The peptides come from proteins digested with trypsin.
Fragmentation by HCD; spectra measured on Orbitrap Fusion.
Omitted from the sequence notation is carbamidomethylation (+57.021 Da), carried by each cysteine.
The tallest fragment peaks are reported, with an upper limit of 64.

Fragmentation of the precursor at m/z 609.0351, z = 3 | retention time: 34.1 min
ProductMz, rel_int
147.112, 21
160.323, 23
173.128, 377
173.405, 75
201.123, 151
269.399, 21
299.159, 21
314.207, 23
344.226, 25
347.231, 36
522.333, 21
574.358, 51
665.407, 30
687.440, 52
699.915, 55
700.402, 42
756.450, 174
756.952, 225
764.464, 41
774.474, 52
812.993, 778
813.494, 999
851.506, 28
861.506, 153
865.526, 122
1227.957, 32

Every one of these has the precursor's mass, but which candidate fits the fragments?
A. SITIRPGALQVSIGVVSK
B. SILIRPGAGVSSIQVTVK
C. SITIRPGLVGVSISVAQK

Answer: B

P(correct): 0.99
Annotated peaks:
m/z 147.112: y(1)
m/z 347.231: y(3)
m/z 574.358: y(5)
m/z 687.440: y(6)
m/z 344.226: y(6)^2
m/z 774.474: y(7)
m/z 861.506: y(8)
m/z 699.915: y(14)^2
m/z 756.450: y(15)^2
m/z 812.993: y(16)^2
m/z 201.123: b(2)
m/z 314.207: b(3)
m/z 865.526: b(9)
m/z 173.128: a(2)
m/z 756.952: y(15)^2 13C
m/z 813.494: y(16)^2 13C